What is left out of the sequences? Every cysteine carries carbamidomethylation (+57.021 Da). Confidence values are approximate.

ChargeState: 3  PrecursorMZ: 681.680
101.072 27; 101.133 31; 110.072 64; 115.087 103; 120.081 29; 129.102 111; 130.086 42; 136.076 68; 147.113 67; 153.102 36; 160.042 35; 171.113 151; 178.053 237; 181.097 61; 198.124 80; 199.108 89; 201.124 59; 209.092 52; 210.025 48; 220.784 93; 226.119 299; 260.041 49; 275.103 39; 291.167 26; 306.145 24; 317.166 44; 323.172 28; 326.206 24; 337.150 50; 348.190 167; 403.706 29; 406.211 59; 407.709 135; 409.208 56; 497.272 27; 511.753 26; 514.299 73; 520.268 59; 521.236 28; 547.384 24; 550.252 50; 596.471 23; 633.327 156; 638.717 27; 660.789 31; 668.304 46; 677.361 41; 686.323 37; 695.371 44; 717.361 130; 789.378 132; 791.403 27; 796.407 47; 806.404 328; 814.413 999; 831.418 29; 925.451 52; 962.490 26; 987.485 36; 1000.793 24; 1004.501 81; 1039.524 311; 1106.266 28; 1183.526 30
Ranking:
  (carb)-SYQKKQPTPQPPVDCVK	0.70
  SYQK(carb)KQPTPQPPVDCVK	0.10
  SYQKK(carb)QPTPQPPVDCVK	0.10
Same sequence; the site is what is uncertain.
Source protein: Loricrin (LORICRIN, P23490) | Protein positions: 2-18
Interpreted peaks, taking the likeliest candidate: y7 = 814.413; b6 = 806.404; y9 = 1039.524; int QP = 226.119; int PT-CO = 171.113; y7^2 = 407.709; b6-NH3 = 789.378; y6 = 717.361; y1-H2O = 129.102; int PT = 199.108; b8 = 1004.501; int QP-CO = 198.124; immonium Y = 136.076; y1 = 147.113; int PT-H2O = 181.097; y3 = 406.211; y9^2 = 520.268; int PPVD = 409.208; y8-NH3 = 925.451; b4 = 550.252; y7-H2O = 796.407; int PPVDCV = 668.304; y1-NH3 = 130.086; b8-NH3 = 987.485; b6^2 = 403.706; y4 = 521.236; int PQP = 323.172; immonium Q = 101.072; y9-NH3^2 = 511.753

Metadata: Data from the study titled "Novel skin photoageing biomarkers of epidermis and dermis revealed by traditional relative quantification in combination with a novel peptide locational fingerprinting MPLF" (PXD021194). This sample is of Homo sapiens origin. The sample: material: skin epidermis. The proteins had been digested by trypsin. The instrument was Q Exactive, and the fragmentation method was HCD.